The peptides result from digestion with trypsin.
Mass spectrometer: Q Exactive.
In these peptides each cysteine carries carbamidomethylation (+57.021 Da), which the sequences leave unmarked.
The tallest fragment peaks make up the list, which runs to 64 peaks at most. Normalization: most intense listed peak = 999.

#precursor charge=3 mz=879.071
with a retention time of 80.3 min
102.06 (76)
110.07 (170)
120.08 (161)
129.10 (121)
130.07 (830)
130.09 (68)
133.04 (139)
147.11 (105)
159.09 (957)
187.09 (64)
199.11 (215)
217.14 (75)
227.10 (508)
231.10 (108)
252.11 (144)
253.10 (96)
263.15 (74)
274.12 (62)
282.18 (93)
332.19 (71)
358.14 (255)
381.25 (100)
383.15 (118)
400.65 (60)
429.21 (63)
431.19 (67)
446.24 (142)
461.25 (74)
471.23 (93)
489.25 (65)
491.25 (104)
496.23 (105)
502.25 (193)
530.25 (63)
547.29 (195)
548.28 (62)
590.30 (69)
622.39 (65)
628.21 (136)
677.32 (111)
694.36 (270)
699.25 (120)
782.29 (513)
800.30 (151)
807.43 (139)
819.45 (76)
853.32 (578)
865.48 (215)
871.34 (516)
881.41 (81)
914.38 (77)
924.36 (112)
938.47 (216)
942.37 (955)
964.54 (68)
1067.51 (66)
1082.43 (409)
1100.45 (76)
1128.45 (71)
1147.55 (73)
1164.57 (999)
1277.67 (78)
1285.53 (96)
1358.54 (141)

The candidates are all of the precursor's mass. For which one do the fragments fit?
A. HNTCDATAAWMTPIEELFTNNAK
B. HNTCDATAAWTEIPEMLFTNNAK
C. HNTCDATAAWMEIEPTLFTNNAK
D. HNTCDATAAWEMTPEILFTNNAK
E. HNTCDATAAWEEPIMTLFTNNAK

B
How many b and y ions match? 14 for A, 19 for B, 14 for C, 14 for D and 14 for E.

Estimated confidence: 0.99
Peak identities:
102.06,Imm-E
110.07,Imm-H
120.08,Imm-F
129.10,y1-H2O
130.09,y1-NH3
133.04,Imm-C(cam)
147.11,y1
159.09,Imm-W
199.11,PE-CO internal
227.10,PE internal
231.10,TE internal
252.11,b2
332.19,y3
358.14,PEM internal
400.65,b7++
429.21,y4-NH3
446.24,y4
471.23,IPEM internal
530.25,y5-NH3
547.29,y5
628.21,b5
677.32,y6-NH3
694.36,y6
699.25,b6
782.29,b7-H2O
800.30,b7
807.43,y7
853.32,b8-H2O
871.34,b8
914.38,a9
924.36,b9-H2O
938.47,y8
942.37,b9
1067.51,y9
1128.45,b10
1147.55,y10-NH3
1164.57,y10
1277.67,y11
1358.54,b12